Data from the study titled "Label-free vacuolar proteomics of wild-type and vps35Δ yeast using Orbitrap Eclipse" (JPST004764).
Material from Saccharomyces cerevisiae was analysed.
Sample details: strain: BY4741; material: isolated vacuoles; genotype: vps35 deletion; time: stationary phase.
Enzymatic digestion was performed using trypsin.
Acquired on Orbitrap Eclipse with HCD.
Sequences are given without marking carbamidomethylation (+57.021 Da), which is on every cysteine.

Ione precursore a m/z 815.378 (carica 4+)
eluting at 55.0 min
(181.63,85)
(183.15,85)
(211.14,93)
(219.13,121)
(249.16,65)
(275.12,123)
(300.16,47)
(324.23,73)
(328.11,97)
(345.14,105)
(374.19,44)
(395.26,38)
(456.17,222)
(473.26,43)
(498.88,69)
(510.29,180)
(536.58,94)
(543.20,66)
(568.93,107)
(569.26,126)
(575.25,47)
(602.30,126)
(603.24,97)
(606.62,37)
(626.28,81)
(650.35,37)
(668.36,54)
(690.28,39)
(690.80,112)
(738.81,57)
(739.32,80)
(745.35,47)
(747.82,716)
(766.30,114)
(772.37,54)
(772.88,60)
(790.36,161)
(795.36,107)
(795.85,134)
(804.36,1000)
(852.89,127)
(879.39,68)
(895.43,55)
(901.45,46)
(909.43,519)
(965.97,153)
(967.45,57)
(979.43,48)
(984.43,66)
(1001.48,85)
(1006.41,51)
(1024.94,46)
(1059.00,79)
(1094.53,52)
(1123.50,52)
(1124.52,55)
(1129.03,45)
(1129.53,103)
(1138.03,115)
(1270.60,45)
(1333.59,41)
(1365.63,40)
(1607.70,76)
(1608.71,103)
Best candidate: HHVVEPHDANDENLPLLADASPDDQFYIS, 0.99
Modified residues: none
Chemical formula: C143H208N38O50
Bonds covered: 17 of 28
Protein: Low-affinity phosphate transporter PHO91 (PHO91, P27514)
Location: 43-71
Organism: Saccharomyces cerevisiae
Observed mass: 3257.483 Da
Peptide ends: one end was not made by the enzyme
Explained peaks:
* 183.15 = int(LP-CO)
* 211.14 = int(LP)
* 219.13 = y2
* 275.12 = b2
* 300.16 = int(LAD)
* 324.23 = int(LPL)
* 328.11 = int(PDD)
* 345.14 = int(ADAS)
* 374.19 = b3
* 395.26 = int(PLLA)
* 456.17 = int(PDDQ)
* 473.26 = b4
* 498.88 = b13 3+
* 510.29 = int(PLLAD)
* 536.58 = b14 3+
* 568.93 = b15 3+
* 569.26 = b15 3+ 13C
* 602.30 = b5
* 603.24 = int(PDDQF)
* 606.62 = b16 3+
* 626.28 = b11 2+
* 690.80 = b12 2+
* 738.81 = b13-H2O 2+
* 739.32 = b13-NH3 2+
* 747.82 = b13 2+
* 766.30 = int(PDDQFY)
* 795.36 = b14-H2O 2+
* 795.85 = b14-NH3 2+
* 804.36 = b14 2+
* 852.89 = b15 2+
* 909.43 = b16 2+
* 965.97 = b17 2+
* 984.43 = y8
* 1001.48 = b18 2+
* 1059.00 = b19 2+
* 1094.53 = b20 2+
* 1129.03 = b21-H2O 2+
* 1129.53 = b21-NH3 2+
* 1138.03 = b21 2+
* 1365.63 = b25 2+
* 1607.70 = b14
* 1608.71 = b14 13C